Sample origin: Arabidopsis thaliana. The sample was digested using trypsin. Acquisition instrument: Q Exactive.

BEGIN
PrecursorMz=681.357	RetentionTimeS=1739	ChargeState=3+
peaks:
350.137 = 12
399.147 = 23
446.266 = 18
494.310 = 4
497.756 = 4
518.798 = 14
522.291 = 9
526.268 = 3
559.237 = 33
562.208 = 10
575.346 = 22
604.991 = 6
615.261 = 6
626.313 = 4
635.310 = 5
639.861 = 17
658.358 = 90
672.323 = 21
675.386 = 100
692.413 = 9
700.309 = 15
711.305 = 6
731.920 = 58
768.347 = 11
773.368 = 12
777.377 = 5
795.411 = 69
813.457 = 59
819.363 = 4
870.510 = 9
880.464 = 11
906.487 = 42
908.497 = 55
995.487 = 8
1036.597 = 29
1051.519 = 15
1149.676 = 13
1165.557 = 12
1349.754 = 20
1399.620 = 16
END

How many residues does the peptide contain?
The peptide has 18 residues.

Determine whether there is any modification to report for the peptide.
No, nothing to report.

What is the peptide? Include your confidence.
* ETGEYIAELKLHPDVTAR, very high, 99%

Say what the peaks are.
675.39: y12^2+
658.36: y6
795.41: y7
813.46: y14^2+
731.92: y13^2+
908.50: y8
906.49: y16^2+
1036.60: y9
399.15: b4-H2O
575.35: y10^2+
1349.75: y12
446.27: y4
639.86: y11^2+
518.80: y9^2+
1149.68: y10
350.14: GEY internal
562.21: b5-H2O